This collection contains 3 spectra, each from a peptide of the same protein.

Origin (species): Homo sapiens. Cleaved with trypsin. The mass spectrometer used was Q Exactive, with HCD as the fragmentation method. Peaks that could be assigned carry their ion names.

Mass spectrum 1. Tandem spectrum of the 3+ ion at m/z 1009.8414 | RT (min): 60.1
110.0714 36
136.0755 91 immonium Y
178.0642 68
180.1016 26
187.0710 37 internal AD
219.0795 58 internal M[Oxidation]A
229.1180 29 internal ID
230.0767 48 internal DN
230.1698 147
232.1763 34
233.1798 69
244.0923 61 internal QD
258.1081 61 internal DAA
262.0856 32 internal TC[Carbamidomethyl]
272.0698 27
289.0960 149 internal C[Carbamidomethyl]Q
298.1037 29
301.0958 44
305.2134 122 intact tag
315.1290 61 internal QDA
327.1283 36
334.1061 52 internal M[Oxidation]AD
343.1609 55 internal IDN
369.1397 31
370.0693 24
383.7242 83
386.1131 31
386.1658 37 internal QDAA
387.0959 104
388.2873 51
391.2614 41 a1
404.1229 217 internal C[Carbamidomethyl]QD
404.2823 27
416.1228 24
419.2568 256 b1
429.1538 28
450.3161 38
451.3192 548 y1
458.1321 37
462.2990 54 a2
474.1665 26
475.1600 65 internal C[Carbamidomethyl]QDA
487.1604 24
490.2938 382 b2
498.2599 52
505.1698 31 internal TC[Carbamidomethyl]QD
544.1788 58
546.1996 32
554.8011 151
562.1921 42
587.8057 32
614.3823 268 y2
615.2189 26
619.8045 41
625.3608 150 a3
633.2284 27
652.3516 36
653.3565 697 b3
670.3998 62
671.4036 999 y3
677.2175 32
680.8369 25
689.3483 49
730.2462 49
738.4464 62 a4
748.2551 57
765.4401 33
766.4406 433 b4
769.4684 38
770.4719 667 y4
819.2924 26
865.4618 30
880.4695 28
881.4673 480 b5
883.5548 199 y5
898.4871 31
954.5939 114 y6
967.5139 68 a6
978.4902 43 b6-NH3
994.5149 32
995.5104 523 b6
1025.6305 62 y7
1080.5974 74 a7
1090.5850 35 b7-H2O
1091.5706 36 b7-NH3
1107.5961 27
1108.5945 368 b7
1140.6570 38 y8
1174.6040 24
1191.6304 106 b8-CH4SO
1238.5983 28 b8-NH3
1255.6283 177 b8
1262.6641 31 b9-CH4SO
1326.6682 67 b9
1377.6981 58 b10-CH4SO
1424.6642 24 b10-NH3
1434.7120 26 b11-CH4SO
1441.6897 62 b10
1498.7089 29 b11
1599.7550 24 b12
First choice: [TMTpro]-NAYIDNLM[Oxidation]ADGTC[Carbamidomethyl]QDAAIVGYK[TMTpro] - 99%

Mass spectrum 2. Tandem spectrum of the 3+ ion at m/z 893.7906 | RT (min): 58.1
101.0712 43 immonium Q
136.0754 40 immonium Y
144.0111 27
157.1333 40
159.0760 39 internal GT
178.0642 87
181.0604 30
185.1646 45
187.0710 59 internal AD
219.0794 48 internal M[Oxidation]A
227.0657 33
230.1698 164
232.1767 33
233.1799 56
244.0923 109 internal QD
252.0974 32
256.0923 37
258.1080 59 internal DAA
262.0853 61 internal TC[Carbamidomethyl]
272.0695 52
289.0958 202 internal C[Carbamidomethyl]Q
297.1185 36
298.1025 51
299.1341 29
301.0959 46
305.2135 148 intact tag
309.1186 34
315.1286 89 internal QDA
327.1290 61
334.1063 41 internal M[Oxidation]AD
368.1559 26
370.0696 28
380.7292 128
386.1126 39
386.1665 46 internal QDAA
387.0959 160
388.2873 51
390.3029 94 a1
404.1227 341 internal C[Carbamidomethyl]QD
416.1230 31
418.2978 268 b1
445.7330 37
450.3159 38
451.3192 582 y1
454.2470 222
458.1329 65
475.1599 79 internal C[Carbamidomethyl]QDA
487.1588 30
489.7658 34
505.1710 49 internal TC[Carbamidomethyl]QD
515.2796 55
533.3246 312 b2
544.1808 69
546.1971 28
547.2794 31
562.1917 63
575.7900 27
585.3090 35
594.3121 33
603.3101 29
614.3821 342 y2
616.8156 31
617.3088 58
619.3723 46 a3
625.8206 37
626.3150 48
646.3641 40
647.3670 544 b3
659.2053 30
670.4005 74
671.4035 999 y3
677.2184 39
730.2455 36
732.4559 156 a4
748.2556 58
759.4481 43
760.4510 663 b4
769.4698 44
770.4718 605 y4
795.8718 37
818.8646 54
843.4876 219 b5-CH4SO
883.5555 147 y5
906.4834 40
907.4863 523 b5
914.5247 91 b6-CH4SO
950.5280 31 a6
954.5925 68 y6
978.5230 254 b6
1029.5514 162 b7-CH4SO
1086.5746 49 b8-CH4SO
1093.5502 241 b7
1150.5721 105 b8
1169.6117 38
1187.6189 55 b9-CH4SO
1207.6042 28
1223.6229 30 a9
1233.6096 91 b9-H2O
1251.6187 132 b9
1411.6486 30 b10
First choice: [TMTpro]-IDNLM[Oxidation]ADGTC[Carbamidomethyl]QDAAIVGYK[TMTpro] - 99%

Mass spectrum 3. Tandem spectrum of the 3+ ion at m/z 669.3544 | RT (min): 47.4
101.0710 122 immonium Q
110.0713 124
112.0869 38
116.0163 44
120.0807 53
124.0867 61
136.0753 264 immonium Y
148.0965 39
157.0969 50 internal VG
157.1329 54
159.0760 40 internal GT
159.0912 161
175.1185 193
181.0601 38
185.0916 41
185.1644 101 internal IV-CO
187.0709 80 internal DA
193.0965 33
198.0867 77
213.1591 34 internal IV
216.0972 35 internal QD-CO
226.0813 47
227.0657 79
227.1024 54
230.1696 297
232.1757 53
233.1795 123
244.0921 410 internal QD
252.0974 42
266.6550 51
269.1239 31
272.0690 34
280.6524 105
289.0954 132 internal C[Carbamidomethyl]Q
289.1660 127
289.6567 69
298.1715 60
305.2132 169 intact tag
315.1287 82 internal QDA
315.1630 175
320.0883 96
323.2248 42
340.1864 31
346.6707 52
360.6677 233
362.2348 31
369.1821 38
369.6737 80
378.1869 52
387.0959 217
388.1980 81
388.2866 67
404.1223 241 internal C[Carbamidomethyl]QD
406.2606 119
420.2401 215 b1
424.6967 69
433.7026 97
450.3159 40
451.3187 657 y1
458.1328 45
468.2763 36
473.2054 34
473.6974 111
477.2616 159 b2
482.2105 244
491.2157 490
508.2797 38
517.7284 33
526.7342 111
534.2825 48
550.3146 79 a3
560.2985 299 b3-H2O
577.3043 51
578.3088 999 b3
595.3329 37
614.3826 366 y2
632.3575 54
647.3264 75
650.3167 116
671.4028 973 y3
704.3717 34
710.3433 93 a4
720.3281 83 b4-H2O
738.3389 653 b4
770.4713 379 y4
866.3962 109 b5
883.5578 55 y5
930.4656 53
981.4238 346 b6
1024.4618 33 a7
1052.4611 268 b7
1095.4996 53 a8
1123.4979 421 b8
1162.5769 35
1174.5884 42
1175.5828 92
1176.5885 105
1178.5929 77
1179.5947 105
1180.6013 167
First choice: [TMTpro]-DGTC[Carbamidomethyl]QDAAIVGYK[TMTpro] - 99%

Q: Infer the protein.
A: Profilin-1 (PFN1, P07737).

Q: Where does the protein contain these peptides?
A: NAYIDNLMADGTCQDAAIVGYK (5-26), IDNLMADGTCQDAAIVGYK (8-26), DGTCQDAAIVGYK (14-26).

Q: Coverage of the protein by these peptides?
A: 22 of 140 residues; coverage 16%.